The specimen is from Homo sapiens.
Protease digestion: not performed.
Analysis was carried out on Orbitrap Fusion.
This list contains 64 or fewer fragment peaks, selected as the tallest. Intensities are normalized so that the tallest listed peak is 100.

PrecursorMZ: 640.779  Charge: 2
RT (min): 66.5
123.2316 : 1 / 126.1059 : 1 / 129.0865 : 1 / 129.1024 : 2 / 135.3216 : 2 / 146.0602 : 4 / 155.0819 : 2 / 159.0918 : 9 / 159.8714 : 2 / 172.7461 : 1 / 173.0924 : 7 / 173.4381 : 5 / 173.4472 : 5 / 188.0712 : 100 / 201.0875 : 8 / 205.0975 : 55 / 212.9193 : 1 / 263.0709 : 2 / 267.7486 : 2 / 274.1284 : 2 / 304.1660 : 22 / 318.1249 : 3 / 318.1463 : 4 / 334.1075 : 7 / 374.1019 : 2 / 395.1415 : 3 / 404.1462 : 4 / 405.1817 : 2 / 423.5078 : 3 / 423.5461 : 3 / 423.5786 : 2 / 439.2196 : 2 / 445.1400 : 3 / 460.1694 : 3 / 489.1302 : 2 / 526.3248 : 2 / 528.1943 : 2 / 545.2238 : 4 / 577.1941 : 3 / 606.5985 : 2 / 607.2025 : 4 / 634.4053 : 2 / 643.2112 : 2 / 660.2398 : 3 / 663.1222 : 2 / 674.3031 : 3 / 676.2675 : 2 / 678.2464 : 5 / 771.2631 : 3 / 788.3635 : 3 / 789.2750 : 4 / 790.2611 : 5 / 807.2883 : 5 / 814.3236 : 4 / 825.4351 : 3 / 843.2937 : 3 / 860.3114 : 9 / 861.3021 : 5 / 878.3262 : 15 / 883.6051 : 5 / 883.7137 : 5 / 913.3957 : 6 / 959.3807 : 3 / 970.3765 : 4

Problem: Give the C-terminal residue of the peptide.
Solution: W = tryptophan.

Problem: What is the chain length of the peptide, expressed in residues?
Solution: It contains 11 residues.

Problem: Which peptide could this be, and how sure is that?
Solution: AETNEDM[Oxidation]AVVW
Conf.: 0.99

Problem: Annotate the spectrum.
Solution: 205.10 is y1, 304.17 is y2, 201.09 is b2, 545.22 is b5, 660.24 is b6, 807.29 is b7, 878.33 is b8, 528.19 is b5-NH3, 643.21 is b6-NH3, 789.28 is b7-H2O, 790.26 is b7-NH3, 814.32 is b8-CH4SO, 860.31 is b8-H2O, 861.30 is b8-NH3, 913.40 is b9-CH4SO, 959.38 is b9-H2O, 173.09 is a2, 318.15 is internal-M[Oxidation]AV, 334.11 is internal-DM[Oxidation]A, 460.17 is internal-TNED, 159.09 is Imm-W

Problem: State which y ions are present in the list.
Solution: y1 and y2.

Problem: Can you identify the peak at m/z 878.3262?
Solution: m/z 878.3262 is due to b8, that is, the first 8 residues (AETNEDMA), charge 1+.

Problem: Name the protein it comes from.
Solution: KN motif and ankyrin repeat domain-containing protein 4 (KANK4, Q5T7N3), residues 870 to 880.